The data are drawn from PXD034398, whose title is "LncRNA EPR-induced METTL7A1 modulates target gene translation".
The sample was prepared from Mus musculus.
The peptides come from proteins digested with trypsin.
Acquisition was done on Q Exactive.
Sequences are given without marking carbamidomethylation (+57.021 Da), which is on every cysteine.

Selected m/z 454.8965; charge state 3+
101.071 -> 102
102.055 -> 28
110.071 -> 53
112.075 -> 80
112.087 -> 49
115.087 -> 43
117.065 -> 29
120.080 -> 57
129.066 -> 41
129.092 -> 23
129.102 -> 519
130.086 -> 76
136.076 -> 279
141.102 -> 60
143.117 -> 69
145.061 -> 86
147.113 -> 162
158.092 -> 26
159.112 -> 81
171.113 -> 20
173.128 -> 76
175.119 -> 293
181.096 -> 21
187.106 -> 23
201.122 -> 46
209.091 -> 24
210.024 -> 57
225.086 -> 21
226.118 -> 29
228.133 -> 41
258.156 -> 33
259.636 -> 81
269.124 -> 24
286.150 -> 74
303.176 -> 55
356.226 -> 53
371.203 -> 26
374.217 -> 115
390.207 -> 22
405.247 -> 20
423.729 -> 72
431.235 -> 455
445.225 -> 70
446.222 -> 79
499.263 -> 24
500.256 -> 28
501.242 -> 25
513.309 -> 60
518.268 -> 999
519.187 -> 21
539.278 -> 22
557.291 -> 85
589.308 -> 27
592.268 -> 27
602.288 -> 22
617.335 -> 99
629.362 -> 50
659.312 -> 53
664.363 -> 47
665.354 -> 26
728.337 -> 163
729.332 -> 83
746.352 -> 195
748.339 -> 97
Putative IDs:
#1 KVQMDGSVSGAQR - confident
Mods: none; Formula: C54H95N19O20S; Theoretical neutral mass: 1361.6721 Da; Precursor error: -3.3 ppm; Bonds covered: 9 of 12; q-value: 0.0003; Protein match: Liprin-alpha 1 (Ppfia1, B8QI33); Residues: 1244-1256
Explained peaks: 101.071 is Imm-Q, 112.087 is Imm-R-NH3, 117.065 is int(GS-CO), 129.066 is int(GA), 145.061 is int(GS), 158.092 is y1-NH3+, 159.112 is int(SV-CO), 175.119 is y1+, 187.106 is int(SV), 228.133 is int(VQ), 259.636 is y5++, 286.150 is y2-NH3+, 303.176 is y2+, 356.226 is b3+, 374.217 is y3+, 431.235 is y4+, 500.256 is y5-H2O+, 501.242 is y5-NH3+, 518.268 is y5+, 602.288 is b5+, 617.335 is y6+, 659.312 is b6+, 728.337 is b7-H2O+, 729.332 is b7-NH3+, 746.352 is b7+